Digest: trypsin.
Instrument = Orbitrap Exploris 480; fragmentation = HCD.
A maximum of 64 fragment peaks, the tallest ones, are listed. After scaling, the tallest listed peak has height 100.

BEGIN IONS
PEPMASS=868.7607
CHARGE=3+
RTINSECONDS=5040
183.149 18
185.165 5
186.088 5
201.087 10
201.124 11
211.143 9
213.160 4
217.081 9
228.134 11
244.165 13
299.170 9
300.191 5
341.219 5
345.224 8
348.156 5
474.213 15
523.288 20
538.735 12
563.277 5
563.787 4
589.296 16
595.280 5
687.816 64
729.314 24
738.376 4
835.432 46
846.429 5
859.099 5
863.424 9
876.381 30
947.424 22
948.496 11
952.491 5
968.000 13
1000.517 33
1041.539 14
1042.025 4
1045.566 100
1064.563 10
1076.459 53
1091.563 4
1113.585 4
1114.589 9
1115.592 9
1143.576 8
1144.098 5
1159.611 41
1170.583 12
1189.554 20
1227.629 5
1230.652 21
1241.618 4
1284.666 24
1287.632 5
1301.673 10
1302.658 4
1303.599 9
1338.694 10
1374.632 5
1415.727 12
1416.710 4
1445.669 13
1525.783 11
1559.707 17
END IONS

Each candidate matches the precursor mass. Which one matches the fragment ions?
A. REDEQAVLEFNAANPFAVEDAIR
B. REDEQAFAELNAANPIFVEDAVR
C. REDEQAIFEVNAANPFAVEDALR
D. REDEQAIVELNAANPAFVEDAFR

B, REDEQAFAELNAANPIFVEDAVR. The matched b and y ions number 1 for A, 22 for B, 1 for C and 1 for D.

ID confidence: 99%
Fragment matches: int. PI-CO 183.15 | int. NA 186.09 | int. AE 201.09 | int. PI 211.14 | int. LN 228.13 | int. LNA 299.17 | y(3) 345.22 | int. FAE 348.16 | b(8)^2 474.21 | y(9)^2 523.29 | b(9)^2 538.74 | y(5) 589.30 | b(10)^2 595.28 | b(12)^2 687.82 | b(6) 729.31 | y(7) 835.43 | b(7) 876.38 | b(8) 947.42 | y(9) 1045.57 | b(9) 1076.46 | y(10) 1159.61 | b(10) 1189.55 | y(11) 1230.65 | y(12)-NH3 1284.67 | y(12) 1301.67 | b(11) 1303.60 | b(12) 1374.63 | y(13) 1415.73 | b(13) 1445.67 | b(14) 1559.71